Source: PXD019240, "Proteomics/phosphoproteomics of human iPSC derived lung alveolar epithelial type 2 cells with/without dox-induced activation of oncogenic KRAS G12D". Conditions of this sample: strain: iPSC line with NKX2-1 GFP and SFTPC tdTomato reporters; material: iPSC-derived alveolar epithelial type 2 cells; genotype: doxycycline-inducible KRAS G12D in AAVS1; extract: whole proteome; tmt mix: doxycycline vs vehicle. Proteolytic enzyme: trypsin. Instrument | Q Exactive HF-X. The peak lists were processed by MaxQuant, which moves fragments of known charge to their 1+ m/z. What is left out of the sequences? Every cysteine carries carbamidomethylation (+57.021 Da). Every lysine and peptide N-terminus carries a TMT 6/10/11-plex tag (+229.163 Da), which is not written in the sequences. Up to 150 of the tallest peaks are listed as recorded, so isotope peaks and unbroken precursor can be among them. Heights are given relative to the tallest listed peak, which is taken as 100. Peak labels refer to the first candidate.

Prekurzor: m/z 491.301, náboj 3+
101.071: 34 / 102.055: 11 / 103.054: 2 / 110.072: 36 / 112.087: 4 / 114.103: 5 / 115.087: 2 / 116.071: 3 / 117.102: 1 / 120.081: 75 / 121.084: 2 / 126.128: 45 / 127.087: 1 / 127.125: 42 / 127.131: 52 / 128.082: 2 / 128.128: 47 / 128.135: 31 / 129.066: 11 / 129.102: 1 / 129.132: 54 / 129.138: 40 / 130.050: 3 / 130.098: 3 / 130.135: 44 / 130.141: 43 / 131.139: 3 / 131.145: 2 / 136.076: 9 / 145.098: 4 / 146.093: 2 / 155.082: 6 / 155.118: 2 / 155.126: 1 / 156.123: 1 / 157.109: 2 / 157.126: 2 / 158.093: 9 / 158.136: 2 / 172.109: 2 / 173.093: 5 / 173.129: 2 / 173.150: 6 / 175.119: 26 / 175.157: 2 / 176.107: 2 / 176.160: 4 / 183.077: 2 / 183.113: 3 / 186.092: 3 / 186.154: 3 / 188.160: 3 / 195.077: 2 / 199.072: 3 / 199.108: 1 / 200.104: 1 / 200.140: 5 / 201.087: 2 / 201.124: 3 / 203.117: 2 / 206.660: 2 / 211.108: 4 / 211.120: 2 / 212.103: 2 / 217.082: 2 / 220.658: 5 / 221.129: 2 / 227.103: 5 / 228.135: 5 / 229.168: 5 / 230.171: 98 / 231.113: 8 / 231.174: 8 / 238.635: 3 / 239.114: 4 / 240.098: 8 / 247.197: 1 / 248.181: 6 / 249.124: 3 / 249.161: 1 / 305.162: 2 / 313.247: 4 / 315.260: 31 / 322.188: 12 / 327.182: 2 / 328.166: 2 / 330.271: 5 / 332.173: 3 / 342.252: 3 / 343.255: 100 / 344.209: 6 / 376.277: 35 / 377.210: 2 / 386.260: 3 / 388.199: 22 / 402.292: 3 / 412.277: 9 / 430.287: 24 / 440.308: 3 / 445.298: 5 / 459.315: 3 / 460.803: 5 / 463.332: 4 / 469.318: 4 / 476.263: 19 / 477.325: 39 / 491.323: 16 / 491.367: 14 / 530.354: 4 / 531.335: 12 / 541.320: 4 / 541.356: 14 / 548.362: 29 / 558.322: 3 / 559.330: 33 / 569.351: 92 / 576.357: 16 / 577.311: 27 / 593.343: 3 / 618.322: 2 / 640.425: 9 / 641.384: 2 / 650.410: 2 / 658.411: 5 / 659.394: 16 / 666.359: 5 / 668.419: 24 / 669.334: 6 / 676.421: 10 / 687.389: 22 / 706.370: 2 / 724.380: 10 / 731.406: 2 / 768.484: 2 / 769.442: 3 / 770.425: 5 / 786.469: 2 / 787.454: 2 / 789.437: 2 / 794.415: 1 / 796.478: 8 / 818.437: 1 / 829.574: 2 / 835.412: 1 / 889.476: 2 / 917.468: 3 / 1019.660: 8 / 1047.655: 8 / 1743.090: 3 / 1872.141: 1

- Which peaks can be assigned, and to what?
  101.07 immonium Q, 102.06 immonium E, 126.13 reporter ion, 127.13 reporter ion, 127.13 reporter ion, 128.13 reporter ion, 128.14 reporter ion, 129.13 reporter ion, 129.14 reporter ion, 130.14 reporter ion, 130.14 reporter ion, 131.14 reporter ion, 131.15 reporter ion, 230.17 tag ion, 231.17 tag ion 13C, 315.26 a1+, 343.26 b1+, 376.28 y1+, 440.31 b2+, 459.32 y2-H2O+, 477.33 y2+, 530.35 y3-H2O+, 531.34 y3-NH3+, 541.36 a3+, 548.36 y3+, 569.35 b3+, 640.43 a4+, 650.41 b4-H2O+, 658.41 y4-H2O+, 659.39 y4-NH3+, 668.42 b4+, 676.42 y4+, 768.48 a5+, 786.47 y5-H2O+, 787.45 y5-NH3+, 796.48 b5+

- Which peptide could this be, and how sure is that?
  1. LPEVQQATK [0.99]

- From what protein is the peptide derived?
  Treacle protein (TCOF1, Q13428), residues 1130 to 1138.

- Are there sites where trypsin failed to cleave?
  There are none.